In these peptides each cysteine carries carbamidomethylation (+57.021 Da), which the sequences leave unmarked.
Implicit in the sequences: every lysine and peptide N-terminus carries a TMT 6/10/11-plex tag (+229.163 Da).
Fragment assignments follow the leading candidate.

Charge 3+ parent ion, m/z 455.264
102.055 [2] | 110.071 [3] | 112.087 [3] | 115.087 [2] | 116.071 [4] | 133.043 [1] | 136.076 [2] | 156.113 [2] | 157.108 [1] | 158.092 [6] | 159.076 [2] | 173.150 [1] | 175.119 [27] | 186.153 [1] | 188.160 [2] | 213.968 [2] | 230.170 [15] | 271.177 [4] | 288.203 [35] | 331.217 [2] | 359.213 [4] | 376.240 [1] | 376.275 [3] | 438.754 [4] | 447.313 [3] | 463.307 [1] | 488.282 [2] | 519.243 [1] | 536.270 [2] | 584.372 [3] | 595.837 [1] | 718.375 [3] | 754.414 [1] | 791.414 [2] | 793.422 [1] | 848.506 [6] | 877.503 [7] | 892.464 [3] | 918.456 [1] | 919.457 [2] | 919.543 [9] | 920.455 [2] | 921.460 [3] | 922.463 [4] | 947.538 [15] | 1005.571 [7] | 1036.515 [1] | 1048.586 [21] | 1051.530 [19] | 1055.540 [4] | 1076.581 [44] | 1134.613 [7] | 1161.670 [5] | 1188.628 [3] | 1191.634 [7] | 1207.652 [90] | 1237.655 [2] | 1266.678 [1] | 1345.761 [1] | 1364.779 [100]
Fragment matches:
* 175.119 = y(1) +R
* 288.203 = y(2) +L
* 488.282 = y(4) +AE
* 1005.571 = y(6) +CK
* 359.213 = b(1) +E
* 519.243 = b(2) +C
* 438.754 = b(3)²⁺ +K
* 947.538 = b(4) +A
* 1076.581 = b(5) +E
* 157.108 = y(1)-H2O
* 158.092 = y(1)-NH3
* 271.177 = y(2)-NH3
* 331.217 = a(1)
* 848.506 = a(3)
* 919.543 = a(4)
* 1048.586 = a(5)
* 718.375 = internal CKAE
* 102.055 = immonium E
* 112.087 = immonium R-NH3
* 133.043 = immonium C(cam)
* 230.170 = intact tag
Leading candidate: ECKAELR [high]
Modified residues: only the fixed ones; Bonds covered: 6 of 6; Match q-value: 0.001; Source protein: Platelet-activating factor acetylhydrolase IB subunit beta (PAFAH1B1, P43034); Precursor neutral mass: 1362.770 Da

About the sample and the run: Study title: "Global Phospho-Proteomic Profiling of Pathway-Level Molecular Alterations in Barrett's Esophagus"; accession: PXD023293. The sample was taken from Homo sapiens. Sample details: material: esophageal biopsy; multiplexed: Barrett's esophagus, paired adjacent normal and non-Barrett's control biopsies. Digest: trypsin. Mass spectrometer: Q Exactive HF-X. The peak lists were processed by MaxQuant, which moves fragments of known charge to their 1+ m/z.